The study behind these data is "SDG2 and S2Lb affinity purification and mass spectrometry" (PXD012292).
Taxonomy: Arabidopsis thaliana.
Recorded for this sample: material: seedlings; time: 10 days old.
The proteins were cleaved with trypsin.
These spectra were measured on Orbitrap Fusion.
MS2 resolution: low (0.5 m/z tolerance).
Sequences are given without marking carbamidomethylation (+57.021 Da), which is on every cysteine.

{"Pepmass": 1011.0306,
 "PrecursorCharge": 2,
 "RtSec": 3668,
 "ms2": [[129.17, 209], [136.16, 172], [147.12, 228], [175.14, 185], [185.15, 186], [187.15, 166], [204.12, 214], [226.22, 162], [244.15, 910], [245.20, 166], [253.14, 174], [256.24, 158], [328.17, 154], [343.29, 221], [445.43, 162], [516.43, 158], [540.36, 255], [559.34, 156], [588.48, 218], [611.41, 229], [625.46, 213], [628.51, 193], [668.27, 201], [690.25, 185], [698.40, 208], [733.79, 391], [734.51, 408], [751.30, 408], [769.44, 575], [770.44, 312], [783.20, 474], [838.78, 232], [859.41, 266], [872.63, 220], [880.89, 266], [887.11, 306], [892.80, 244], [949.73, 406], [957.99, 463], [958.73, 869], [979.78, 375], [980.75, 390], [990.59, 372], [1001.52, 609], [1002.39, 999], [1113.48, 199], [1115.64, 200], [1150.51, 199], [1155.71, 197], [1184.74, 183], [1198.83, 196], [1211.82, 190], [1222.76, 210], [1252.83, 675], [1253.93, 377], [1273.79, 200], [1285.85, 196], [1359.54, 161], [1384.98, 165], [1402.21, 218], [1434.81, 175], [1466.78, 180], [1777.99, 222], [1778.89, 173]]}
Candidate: HDASEASAPLGTSEIVLVPK (99%)
Molecular formula: C88H145N23O31; Calculated monoisotopic mass: 2020.0477 Da; Error: -0.5 ppm; Share of listed intensity explained: 39%; Cleavages seen: 11 of 19; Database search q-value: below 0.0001; Observed mass: 2020.047 Da; Order not shown by the fragments: H1-D2, A3-E5, G11-I15, V16-L17
Peak labels: 147.12: y(1), 244.15: y(2), 343.29: y(3), 1155.71: y(11), 1252.83: y(12), 253.14: b(2), 540.36: b(5), 611.41: b(6), 698.40: b(7), 769.44: b(8), 979.78: b(10), 1466.78: b(15), 1777.99: b(18), 129.17: y(1)-H2O, 226.22: y(2)-H2O, 751.30: b(8)-H2O, 1002.39: p-H2O++, 770.44: b(8) isotope, 1253.93: y(12) isotope, 1778.89: b(18) isotope